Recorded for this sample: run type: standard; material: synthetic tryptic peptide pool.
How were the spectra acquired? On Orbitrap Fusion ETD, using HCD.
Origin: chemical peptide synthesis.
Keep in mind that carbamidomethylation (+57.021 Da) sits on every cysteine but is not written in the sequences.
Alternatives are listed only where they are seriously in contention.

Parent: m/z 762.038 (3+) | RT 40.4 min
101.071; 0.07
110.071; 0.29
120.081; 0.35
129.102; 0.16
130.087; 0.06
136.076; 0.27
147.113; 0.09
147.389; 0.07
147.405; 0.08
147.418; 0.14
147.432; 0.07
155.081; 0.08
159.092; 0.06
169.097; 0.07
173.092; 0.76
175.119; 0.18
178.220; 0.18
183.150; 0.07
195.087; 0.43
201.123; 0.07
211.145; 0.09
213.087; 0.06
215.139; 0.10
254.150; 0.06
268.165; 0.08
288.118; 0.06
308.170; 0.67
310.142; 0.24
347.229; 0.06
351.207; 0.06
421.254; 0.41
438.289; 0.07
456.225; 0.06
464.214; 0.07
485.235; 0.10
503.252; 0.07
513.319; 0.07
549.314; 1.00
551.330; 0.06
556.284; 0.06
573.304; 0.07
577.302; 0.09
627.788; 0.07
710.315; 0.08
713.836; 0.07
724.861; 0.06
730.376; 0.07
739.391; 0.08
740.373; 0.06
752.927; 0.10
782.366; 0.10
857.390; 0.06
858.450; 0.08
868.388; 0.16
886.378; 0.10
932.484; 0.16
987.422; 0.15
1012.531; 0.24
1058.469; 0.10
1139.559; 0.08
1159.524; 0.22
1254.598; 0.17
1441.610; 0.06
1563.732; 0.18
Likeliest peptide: GHLLQPPDPGLTSNFGHLDDPG
Est. probability: 0.99
PTMs: none
Chemical formula: C101H150N28O33
Theoretical neutral mass: 2283.0920 Da
Bonds covered: 12 of 21
Neutral mass: 2283.092 Da
Cleavage: one end was not made by the enzyme
Stretches of unproven order: G1-H2, P6-D8, P9-G10, S13-N14, G16-D19, P21-G22
Matched peaks:
549.314 b5
173.092 y2
308.170 b3
195.087 b2
421.254 b4
120.081 Imm-F
110.071 Imm-H
310.142 PPD internal
1012.531 b10
1159.524 y11
1254.598 y12-H2O
868.388 y17(2+)
932.484 b18-H2O(2+)
215.139 LT internal
1058.469 y10
577.302 PPDPGL internal
155.081 y2-H2O
268.165 PGL internal
710.315 y7
858.450 b8
713.836 y14(2+)
101.071 Imm-Q
464.214 PPDPG internal
627.788 y12-H2O(2+)
288.118 y3
213.087 PD internal
857.390 y8